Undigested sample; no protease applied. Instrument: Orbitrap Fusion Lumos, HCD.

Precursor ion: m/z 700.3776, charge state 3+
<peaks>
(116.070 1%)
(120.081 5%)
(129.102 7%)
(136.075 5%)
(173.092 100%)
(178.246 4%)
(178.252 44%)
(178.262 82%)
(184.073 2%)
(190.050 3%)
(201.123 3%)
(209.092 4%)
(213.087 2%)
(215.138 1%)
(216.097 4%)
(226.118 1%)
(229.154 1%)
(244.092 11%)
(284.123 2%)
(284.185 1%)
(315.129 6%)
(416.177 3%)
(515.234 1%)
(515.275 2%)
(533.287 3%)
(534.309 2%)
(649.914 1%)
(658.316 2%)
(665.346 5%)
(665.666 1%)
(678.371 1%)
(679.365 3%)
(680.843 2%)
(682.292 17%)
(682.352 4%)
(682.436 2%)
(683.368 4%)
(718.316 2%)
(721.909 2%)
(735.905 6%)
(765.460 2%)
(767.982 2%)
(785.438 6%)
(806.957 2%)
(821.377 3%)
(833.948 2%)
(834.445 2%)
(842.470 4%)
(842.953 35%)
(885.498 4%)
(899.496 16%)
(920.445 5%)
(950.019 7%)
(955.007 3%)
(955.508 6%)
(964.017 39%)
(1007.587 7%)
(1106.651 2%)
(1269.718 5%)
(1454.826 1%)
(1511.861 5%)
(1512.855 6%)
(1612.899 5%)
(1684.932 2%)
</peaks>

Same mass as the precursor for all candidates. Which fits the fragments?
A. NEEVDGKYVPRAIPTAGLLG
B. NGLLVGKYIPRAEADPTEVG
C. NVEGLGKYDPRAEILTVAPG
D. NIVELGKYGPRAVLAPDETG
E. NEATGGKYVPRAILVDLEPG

E; NEATGGKYVPRAILVDLEPG.

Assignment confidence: near certain, 99%
Labelled peaks: 136.075 = imm Y; 173.092 = y(2); 216.097 = a(2); 244.092 = b(2); 284.123 = y(3)-H2O; 315.129 = b(3); 416.177 = b(4); 658.316 = b(7); 679.365 = b(13)^2+; 735.905 = b(14)^2+; 785.438 = b(15)^2+; 821.377 = b(8); 833.948 = b(16)-H2O^2+; 834.445 = b(16)-NH3^2+; 842.470 = y(16)^2+; 842.953 = b(16)^2+; 899.496 = b(17)^2+; 920.445 = b(9); 955.007 = b(18)-H2O^2+; 955.508 = b(18)-NH3^2+; 964.017 = b(18)^2+